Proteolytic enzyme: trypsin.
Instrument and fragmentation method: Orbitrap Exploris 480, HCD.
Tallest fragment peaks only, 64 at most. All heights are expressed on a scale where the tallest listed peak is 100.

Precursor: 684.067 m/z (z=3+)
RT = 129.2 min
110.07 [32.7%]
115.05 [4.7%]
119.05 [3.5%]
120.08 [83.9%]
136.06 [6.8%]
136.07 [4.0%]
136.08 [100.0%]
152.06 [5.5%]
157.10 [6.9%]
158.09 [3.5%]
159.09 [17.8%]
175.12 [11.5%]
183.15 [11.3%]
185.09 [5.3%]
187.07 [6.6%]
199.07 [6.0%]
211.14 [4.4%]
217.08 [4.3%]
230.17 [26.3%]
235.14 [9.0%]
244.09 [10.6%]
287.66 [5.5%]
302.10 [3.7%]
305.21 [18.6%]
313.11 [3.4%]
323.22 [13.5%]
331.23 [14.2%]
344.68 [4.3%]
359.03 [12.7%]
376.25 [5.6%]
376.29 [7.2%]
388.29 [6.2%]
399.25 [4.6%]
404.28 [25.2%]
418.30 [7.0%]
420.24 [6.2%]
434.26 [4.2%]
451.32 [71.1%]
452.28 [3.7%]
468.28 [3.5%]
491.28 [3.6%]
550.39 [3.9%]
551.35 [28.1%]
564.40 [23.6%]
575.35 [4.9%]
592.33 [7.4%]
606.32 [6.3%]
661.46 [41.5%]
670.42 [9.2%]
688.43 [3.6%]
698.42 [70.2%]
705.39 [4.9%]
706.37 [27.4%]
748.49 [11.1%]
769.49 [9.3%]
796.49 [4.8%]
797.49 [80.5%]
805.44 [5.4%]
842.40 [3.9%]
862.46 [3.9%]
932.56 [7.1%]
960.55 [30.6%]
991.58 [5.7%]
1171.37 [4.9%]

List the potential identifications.
[TMTpro]-VFFVYVGGESPLK[TMTpro] - 99%

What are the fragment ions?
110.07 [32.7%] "unknown"
115.05 [4.7%] "int. GG"
119.05 [3.5%] "unknown"
120.08 [83.9%] "Imm-F"
136.06 [6.8%] "unknown"
136.07 [4.0%] "unknown"
136.08 [100.0%] "Imm-Y"
152.06 [5.5%] "unknown"
157.10 [6.9%] "int. VG"
158.09 [3.5%] "unknown"
159.09 [17.8%] "unknown"
175.12 [11.5%] "unknown"
183.15 [11.3%] "int. PL-CO"
185.09 [5.3%] "int. SP"
187.07 [6.6%] "int. GE"
199.07 [6.0%] "int. ES-H2O"
211.14 [4.4%] "int. PL"
217.08 [4.3%] "int. ES"
230.17 [26.3%] "unknown"
235.14 [9.0%] "unknown"
244.09 [10.6%] "int. GGE"
287.66 [5.5%] "unknown"
302.10 [3.7%] "unknown"
305.21 [18.6%] "intact tag"
313.11 [3.4%] "unknown"
323.22 [13.5%] "unknown"
331.23 [14.2%] "y3++"
344.68 [4.3%] "unknown"
359.03 [12.7%] "unknown"
376.25 [5.6%] "unknown"
376.29 [7.2%] "a1"
388.29 [6.2%] "unknown"
399.25 [4.6%] "unknown"
404.28 [25.2%] "b1"
418.30 [7.0%] "unknown"
420.24 [6.2%] "unknown"
434.26 [4.2%] "unknown"
451.32 [71.1%] "y1"
452.28 [3.7%] "unknown"
468.28 [3.5%] "unknown"
491.28 [3.6%] "unknown"
550.39 [3.9%] "unknown"
551.35 [28.1%] "b2"
564.40 [23.6%] "y2"
575.35 [4.9%] "unknown"
592.33 [7.4%] "unknown"
606.32 [6.3%] "unknown"
661.46 [41.5%] "y3"
670.42 [9.2%] "a3"
688.43 [3.6%] "unknown"
698.42 [70.2%] "b3"
705.39 [4.9%] "unknown"
706.37 [27.4%] "unknown"
748.49 [11.1%] "y4"
769.49 [9.3%] "a4"
796.49 [4.8%] "unknown"
797.49 [80.5%] "b4"
805.44 [5.4%] "unknown"
842.40 [3.9%] "unknown"
862.46 [3.9%] "unknown"
932.56 [7.1%] "a5"
960.55 [30.6%] "b5"
991.58 [5.7%] "y7"
1171.37 [4.9%] "unknown"

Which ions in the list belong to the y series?
y1, y2, y3, y4 and y7.

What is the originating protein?
Protein disulfide-isomerase TMX3 (TMX3, Q96JJ7), residues 152 to 164.

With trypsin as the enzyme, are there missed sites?
Zero missed sites.